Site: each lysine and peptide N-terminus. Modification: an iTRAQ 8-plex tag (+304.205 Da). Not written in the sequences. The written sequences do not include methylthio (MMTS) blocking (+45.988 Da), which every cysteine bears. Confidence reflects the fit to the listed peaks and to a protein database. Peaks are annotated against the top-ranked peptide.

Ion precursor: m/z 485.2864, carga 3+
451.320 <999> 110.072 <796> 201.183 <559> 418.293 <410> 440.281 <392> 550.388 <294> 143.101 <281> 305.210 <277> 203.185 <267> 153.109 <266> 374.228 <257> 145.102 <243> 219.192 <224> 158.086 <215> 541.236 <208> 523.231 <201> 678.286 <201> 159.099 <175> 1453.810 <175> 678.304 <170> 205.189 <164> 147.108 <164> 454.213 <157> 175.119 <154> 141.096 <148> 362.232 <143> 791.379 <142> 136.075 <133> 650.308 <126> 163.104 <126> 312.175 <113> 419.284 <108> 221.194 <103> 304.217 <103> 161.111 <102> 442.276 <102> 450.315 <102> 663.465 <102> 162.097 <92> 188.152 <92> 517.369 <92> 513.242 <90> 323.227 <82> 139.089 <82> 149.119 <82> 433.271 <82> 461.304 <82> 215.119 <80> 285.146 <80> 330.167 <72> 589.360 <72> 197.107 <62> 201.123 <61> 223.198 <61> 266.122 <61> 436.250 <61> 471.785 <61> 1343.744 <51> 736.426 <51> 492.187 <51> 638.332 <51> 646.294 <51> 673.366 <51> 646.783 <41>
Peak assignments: 451.320 -> y_1 +K; 550.388 -> y_2 +V; 663.465 -> y_3 +L; 305.210 -> y_5+++ +HL; 454.213 -> b_1 +C; 541.236 -> b_2 +S; 678.304 -> b_3 +H; 791.379 -> b_4 +L; 523.231 -> b_2-H2O; 513.242 -> a_2; 650.308 -> a_3; 110.072 -> imm H
Top candidate: CSHLLVK (prob. 99%)
Modifications: only the fixed ones; Theoretical neutral mass: 1452.8406 Da; Mass error: -2.2 ppm; Bond coverage: 6 of 6; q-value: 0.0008; Protein match: Peptidyl-prolyl cis-trans isomerase NIMA-interacting 1 (PIN1, Q13526); Protein positions: 57-63; Organism: Homo sapiens; Residues whose order the peaks leave open: none

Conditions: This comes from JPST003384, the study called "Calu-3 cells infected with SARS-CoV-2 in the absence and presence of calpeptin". Sample organism: Homo sapiens. Recorded for this sample: strain: Calu-3; material: cells. Enzymatic digestion was performed using trypsin. The data come from TripleTOF 5600.